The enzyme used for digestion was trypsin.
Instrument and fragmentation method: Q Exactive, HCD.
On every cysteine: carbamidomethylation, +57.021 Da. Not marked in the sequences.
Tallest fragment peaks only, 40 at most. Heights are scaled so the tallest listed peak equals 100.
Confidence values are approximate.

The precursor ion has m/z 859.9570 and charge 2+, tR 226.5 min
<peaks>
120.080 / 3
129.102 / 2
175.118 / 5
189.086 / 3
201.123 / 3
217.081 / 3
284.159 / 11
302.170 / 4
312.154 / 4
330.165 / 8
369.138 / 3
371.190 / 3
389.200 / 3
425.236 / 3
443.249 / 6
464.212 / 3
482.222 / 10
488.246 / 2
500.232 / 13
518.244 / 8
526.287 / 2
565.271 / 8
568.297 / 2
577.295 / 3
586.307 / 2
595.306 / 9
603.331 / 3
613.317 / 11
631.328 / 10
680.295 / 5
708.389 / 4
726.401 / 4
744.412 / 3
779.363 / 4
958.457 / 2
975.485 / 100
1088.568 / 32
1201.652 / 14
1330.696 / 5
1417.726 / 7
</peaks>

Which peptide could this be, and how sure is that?
STLSEILPVVDNFER, 0.90

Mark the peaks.
120.08 [imm. F]; 175.12 [y1]; 189.09 [b2]; 201.12 [internal LS]; 217.08 [internal SE]; 284.16 [b3-H2O]; 302.17 [b3]; 312.15 [internal LSE-H2O]; 330.17 [internal LSE]; 371.19 [b4-H2O]; 389.20 [b4]; 443.25 [internal LSEI]; 488.25 [y8++]; 500.23 [b5-H2O]; 518.24 [b5]; 565.27 [y4]; 603.33 [a6]; 613.32 [b6-H2O]; 631.33 [b6]; 680.30 [y5]; 726.40 [b7-H2O]; 744.41 [b7]; 779.36 [y6]; 958.46 [y8-NH3]; 975.49 [y8]; 1088.57 [y9]; 1201.65 [y10]; 1330.70 [y11]; 1417.73 [y12]

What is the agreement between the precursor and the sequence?
The deviation from the calculated m/z of 859.9516 is +6.3 ppm.

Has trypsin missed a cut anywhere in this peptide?
No site was missed.